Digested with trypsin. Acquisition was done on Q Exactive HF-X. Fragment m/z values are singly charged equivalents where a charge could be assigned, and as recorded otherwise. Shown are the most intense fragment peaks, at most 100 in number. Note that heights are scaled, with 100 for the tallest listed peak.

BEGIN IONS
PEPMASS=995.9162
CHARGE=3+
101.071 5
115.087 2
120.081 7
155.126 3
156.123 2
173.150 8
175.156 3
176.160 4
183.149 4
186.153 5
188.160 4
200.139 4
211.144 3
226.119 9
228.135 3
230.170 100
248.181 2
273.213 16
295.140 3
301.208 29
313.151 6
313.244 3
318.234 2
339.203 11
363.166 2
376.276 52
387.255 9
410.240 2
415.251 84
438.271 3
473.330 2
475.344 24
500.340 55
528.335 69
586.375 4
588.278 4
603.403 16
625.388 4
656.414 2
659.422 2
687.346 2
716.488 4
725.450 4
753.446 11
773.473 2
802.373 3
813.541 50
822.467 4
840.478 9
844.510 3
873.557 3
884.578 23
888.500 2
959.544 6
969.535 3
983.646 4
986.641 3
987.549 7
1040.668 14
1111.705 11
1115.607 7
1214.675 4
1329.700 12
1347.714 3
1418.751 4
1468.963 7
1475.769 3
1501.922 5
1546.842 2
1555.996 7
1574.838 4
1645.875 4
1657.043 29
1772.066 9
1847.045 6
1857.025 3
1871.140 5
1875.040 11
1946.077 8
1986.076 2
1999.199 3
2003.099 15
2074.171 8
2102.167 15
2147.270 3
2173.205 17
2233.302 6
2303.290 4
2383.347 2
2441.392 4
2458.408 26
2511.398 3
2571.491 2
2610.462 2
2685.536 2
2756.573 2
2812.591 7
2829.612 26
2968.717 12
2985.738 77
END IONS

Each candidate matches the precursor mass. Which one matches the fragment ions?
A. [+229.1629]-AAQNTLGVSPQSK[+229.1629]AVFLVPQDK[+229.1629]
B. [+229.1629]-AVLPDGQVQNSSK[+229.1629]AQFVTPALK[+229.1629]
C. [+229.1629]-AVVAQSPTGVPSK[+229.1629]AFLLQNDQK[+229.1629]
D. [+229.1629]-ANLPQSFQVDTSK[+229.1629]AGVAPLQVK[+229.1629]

Candidate D: [+229.1629]-ANLPQSFQVDTSK[+229.1629]AGVAPLQVK[+229.1629]. The counts of b and y ions that match are 4 for A, 5 for B, 5 for C and 37 for D.

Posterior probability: 99%
Interpreted peaks:
whole tag: 230.170
b2: 415.251
precursor: 2985.738
b3: 528.335
a3: 500.340
y1: 376.276
y5: 813.541
b1: 301.208
y12: 1657.043
y19: 2458.408
y2: 475.344
y6: 884.578
b17: 2173.205
a1: 273.213
y3: 603.403
b15: 2003.099
b16: 2102.167
y8: 1040.668
b10: 1329.700
b13: 1875.040
b5: 753.446
y9: 1111.705
internal LPQ: 339.203
b6: 840.478
internal PQ: 226.119
a2: 387.255
y13: 1772.066
b14: 1946.077
a16: 2074.171
y11: 1555.996
y10: 1468.963
Imm-F: 120.081
b8: 1115.607
b7: 987.549
a13: 1847.045
internal PQS: 313.151
y17: 2233.302
y14: 1871.140
Imm-Q: 101.071
b4: 625.388
b6-H2O: 822.467
a5: 725.450
internal LP-CO: 183.149
y19-NH3: 2441.392
b9: 1214.675
internal PQSFQ: 588.278
y4: 716.488
y3-NH3: 586.375
internal NL-CO: 200.139
y7: 983.646
b13-H2O: 1857.025
b20: 2511.398
internal LP: 211.144
y15: 1999.199
internal PQS-H2O: 295.140
b7-H2O: 969.535
internal PLQV: 438.271
internal NL: 228.135
b21: 2610.462
internal QSF: 363.166
y21: 2685.536
internal PQSFQV: 687.346
internal APLQ: 410.240
b19: 2383.347
y20: 2571.491
b15-NH3: 1986.076